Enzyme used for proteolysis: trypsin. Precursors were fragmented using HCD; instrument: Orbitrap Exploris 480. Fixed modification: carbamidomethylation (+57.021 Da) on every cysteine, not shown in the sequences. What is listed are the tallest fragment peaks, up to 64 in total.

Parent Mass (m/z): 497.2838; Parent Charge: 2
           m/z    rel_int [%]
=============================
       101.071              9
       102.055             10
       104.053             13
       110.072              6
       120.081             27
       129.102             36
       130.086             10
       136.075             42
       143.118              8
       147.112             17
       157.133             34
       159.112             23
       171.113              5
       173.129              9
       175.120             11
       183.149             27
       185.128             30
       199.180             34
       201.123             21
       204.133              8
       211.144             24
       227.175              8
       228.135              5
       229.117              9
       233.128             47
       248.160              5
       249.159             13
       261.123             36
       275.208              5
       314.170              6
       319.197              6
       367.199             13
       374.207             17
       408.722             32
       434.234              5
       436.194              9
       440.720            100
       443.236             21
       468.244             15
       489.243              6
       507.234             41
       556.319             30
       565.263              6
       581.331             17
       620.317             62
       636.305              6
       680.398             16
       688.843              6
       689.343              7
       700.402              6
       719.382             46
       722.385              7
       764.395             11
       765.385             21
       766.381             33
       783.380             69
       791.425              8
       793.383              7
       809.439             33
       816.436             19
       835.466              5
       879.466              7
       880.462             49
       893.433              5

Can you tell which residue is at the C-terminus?
Lysine, i.e. K.

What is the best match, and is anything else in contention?
1. IAEVLTYGK	near certain

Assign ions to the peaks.
102.055 is immonium E, 129.102 is y1-H2O, 130.086 is y1-NH3, 136.075 is immonium Y, 147.112 is y1, 157.133 is a2, 185.128 is b2, 204.133 is y2, 314.170 is b3, 367.199 is y3, 468.244 is y4, 581.331 is y5, 680.398 is y6, 791.425 is y7-H2O, 809.439 is y7

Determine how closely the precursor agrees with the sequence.
Calculated m/z: 497.2844; error: -1.2 ppm.

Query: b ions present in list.
b2 and b3.